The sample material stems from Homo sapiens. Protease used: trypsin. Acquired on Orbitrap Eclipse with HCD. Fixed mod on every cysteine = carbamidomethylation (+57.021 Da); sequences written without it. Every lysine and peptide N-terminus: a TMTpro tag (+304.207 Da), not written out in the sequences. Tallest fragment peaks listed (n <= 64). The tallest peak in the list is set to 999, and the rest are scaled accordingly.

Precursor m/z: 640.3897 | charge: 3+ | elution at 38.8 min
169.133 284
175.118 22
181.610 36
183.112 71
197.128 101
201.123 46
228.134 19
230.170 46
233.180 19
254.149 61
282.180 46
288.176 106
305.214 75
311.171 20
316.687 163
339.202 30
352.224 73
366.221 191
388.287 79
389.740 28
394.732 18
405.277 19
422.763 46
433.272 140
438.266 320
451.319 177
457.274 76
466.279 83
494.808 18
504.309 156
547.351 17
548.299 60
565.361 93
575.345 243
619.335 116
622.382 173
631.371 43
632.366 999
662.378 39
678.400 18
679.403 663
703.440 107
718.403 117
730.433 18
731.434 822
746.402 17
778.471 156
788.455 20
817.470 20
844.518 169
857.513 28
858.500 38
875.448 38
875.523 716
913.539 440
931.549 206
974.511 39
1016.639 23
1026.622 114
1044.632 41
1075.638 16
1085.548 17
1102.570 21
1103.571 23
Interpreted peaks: 169.133 = PV-CO internal; 183.112 = IS-H2O internal; 197.128 = PV internal; 201.123 = IS internal; 228.134 = AGV internal; 254.149 = PVG internal; 305.214 = intact tag; 311.171 = PVGG internal; 389.740 = y5(2+); 405.277 = a1; 433.272 = b1; 438.266 = y6(2+); 451.319 = y1; 494.808 = y7(2+); 504.309 = b2; 547.351 = a3; 565.361 = y2; 575.345 = b3; 622.382 = y3; 632.366 = b4; 662.378 = y4-NH3; 679.403 = y4; 703.440 = a5; 731.434 = b5; 778.471 = y5; 844.518 = b6; 858.500 = y6-NH3; 875.523 = y6; 913.539 = b7-H2O; 931.549 = b7; 1016.639 = a8; 1026.622 = b8-H2O; 1044.632 = b8; 1075.638 = y8
Top candidate: QAAGVISLPVGGNK
Match probability: 99%
PTMs: only the fixed ones
Error: -1.3 ppm
Explained intensity: 80%
From protein: RNA-binding protein 15 (RBM15, Q96T37)
Residues whose order the peaks leave open: none